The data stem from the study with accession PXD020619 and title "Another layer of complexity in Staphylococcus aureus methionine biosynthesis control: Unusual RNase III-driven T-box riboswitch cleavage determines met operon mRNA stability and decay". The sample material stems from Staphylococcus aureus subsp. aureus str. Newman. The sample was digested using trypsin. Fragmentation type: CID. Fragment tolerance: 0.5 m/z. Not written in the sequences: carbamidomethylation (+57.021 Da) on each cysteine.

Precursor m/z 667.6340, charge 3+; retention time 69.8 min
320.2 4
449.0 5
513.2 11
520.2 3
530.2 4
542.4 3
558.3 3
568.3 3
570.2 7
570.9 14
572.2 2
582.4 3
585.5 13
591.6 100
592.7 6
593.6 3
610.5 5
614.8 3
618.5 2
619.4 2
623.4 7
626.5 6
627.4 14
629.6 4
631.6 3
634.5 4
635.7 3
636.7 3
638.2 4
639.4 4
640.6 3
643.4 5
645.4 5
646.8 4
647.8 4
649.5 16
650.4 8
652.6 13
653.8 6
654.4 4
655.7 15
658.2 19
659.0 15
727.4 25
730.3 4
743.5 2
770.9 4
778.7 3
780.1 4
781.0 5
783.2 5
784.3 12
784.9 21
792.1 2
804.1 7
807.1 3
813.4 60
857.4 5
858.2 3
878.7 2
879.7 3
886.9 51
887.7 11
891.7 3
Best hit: EVFGDEAIDENGEMNR[Label:13C(6)15N(4)]R[Label:13C(6)15N(4)]
Match confidence: 99%
Modifications: a heavy SILAC label on R16 and a heavy SILAC label on R17 | Precursor error: -0.3 ppm | Bonds covered: 7 of 16 | From protein: Dephospho-CoA kinase (coaE, P63830)
Annotated peaks:
y8^2 513.2
y9^2 570.9
y15^3 591.6
y10^2 627.4
y12^2 727.4
y13^2 784.9
y14^2 813.4
y15^2 886.9